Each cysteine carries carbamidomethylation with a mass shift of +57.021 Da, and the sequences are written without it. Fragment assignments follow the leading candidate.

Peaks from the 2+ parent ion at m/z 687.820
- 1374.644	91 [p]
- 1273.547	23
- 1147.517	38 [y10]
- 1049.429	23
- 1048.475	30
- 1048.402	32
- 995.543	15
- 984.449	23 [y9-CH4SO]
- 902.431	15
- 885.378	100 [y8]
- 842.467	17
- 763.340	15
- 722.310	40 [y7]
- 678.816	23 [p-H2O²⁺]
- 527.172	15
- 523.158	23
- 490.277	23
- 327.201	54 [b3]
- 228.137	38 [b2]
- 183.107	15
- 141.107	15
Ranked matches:
1. INVYYNEAM(ox)GGK, 90%
Modified residues: oxidation on M9
Chemical formula: C60H91N15O20S
Monoisotopic mass: 1373.6286 Da
Explained intensity: 61%
Bonds covered: 4 of 11
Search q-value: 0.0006
Measured neutral mass: 1373.625 Da

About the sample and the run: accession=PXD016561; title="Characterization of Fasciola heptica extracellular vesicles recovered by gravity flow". The sample under study is from Fasciola hepatica. Sample details: material: extracellular vesicles from excretory-secretory products; time: adult stage, 5 h culture; extract: gravity flow dialysis isolation. Digestion enzyme: trypsin.